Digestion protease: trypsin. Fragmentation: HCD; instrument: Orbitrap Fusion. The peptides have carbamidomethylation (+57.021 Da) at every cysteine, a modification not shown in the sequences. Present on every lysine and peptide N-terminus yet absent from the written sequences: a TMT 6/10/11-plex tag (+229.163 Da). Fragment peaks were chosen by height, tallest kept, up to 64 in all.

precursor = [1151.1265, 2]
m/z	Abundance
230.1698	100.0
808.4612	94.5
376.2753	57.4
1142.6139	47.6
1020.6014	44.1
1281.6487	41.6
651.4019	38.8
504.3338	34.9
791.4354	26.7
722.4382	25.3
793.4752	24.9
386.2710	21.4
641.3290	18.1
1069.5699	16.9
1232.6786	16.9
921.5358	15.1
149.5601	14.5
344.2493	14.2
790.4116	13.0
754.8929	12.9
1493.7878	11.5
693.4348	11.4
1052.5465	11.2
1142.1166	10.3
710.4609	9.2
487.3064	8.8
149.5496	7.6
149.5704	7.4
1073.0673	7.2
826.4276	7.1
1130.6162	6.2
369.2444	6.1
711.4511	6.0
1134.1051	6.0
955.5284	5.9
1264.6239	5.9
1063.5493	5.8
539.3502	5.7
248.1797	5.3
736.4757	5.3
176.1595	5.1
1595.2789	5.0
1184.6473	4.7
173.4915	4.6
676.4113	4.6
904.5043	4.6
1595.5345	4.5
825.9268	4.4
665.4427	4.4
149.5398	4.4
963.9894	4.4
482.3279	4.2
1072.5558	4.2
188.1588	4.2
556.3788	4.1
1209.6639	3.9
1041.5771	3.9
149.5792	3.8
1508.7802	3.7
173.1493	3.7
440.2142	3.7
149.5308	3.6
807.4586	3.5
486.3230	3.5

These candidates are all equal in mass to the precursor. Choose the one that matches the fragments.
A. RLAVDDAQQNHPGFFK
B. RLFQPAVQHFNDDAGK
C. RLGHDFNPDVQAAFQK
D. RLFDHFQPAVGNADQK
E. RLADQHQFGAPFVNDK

C, peptide RLGHDFNPDVQAAFQK. Number of matched b and y ions: 2 for A, 3 for B, 21 for C, 3 for D and 2 for E.

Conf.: 99%
Annotation:
- y(1), 376.2753
- y(2), 504.3338
- y(3), 651.4019
- y(4), 722.4382
- y(5), 793.4752
- y(6), 921.5358
- y(7), 1020.6014
- y(9), 1232.6786
- y(11), 1493.7878
- b(1), 386.2710
- b(3), 556.3788
- b(4), 693.4348
- b(5), 808.4612
- b(6), 955.5284
- b(7), 1069.5699
- b(9), 1281.6487
- b(9)^2+, 641.3290
- b(11), 1508.7802
- b(11)^2+, 754.8929
- b(12)^2+, 790.4116
- b(13)^2+, 825.9268
- y(2)-H2O, 486.3230
- y(2)-NH3, 487.3064
- y(6)-NH3, 904.5043
- b(2)-NH3, 482.3279
- b(3)-NH3, 539.3502
- b(4)-NH3, 676.4113
- b(5)-NH3, 791.4354
- b(7)-NH3, 1052.5465
- b(9)-NH3, 1264.6239
- a(4), 665.4427
- a(7), 1041.5771
- precursor-H2O^2+, 1142.1166
- precursor-NH3^2+, 1142.6139
- internal-PDVQ, 440.2142
- cleaved tag, 230.1698
- b(13)^2+ iso1, 826.4276